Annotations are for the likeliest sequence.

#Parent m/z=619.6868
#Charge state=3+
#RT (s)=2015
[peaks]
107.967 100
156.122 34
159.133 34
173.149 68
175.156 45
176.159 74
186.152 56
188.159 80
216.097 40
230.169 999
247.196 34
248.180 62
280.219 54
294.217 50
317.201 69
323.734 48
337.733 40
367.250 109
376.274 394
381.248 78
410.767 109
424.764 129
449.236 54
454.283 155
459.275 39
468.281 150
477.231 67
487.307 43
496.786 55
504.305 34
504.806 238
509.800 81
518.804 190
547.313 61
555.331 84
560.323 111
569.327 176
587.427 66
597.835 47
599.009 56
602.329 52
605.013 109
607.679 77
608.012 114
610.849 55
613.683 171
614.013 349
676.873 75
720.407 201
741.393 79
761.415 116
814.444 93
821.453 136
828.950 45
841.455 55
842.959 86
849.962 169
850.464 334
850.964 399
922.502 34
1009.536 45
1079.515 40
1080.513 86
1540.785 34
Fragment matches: y1 +K(tmt) 376.27, y4 +TNE 720.41, y5 +T 821.45, y6 +T 922.50, y7 +S 1009.54, b1 +(tmt)-K(tmt) 587.43, b1 2+ 294.22, b2 2+ +S 337.73, b3 2+ +S 381.25, b4 2+ +S 424.76, b5 2+ +S 468.28, b6 2+ +T 518.80, b7 2+ +T 569.33, b9 2+ +TN 676.87, b10 2+ +E 741.39, y2-H2O 487.31, y3-NH3 602.33, b5-H2O 2+ 459.28, b6-H2O 2+ 509.80, b7-H2O 2+ 560.32, b8-H2O 2+ 610.85, p-H2O 3+ 613.68, p-NH3 3+ 614.01, tag ion 230.17
Putative IDs:
1. (tmt)-K(tmt)SSSSTTTNEK(tmt) | 0.99
Modified residues: a TMT 6/10/11-plex tag on the N-terminus, a TMT 6/10/11-plex tag on K1 and a TMT 6/10/11-plex tag on K11
Molecular formula: C69[13C]12H140N17[15N]3O28
Calculated mass: 1856.0460 Da
Protein: AT-rich interactive domain-containing protein 1A (Arid1a, A2BH40)
Location: 998-1008
Measured neutral mass: 1856.039 Da
Stretches of unproven order: T8-N9

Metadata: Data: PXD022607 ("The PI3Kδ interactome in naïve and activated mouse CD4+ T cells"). This sample is of Mus musculus origin. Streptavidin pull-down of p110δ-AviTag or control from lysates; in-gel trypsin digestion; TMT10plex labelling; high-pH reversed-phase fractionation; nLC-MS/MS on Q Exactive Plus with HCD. Conditions of this sample: material: CD4+ T cell blasts; extract: streptavidin affinity purification; mixed: p110δ-AviTag vs control pull-down, unstimulated vs TCR-stimulated. Enzymatic digestion was performed using trypsin. Run on Q Exactive Plus, fragmented with HCD.